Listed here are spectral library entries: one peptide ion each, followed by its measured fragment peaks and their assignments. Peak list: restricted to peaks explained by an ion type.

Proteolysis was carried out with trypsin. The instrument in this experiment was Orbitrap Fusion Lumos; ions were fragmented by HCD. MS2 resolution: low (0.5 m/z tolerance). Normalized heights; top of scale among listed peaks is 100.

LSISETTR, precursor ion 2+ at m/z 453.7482
173.11/23 "a2"
175.11/5 "y1"
183.15/3 "b2-H2O"
201.09/20 "b2"
259.10/4 "y2-NH3"
276.19/4 "y2"
296.20/5 "b3-H2O"
360.20/4 "y3-NH3"
377.26/11 "y3"
506.31/15 "y4"
507.27/5 "y4 isotope"
575.28/5 "y5-H2O"
593.35/100 "y5"
594.32/29 "y5 isotope"
689.40/3 "y6-NH3"
706.45/53 "y6"
707.42/30 "y6 isotope"
775.46/5 "y7-H2O"
793.42/67 "y7"
794.41/35 "y7 isotope"
ID confidence: almost certain, 99%

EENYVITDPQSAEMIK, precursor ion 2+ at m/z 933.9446
241.09/10 "b2-H2O"
259.06/11 "b2"
355.13/35 "b3-H2O"
373.19/27 "b3"
508.21/17 "a4"
518.19/25 "b4-H2O"
520.31/12 "y4"
536.20/28 "b4"
537.17/9 "b4 isotope"
591.25/10 "y5"
635.27/10 "b5"
678.42/12 "y6"
903.51/100 "y8"
904.48/41 "y8 isotope"
1018.55/13 "y9"
1019.59/11 "y9 isotope"
1119.58/45 "y10"
1120.59/25 "y10 isotope"
1232.68/56 "y11"
1233.64/37 "y11 isotope"
1331.77/21 "y12"
1332.71/19 "y12 isotope"
ID confidence: almost certain, 99%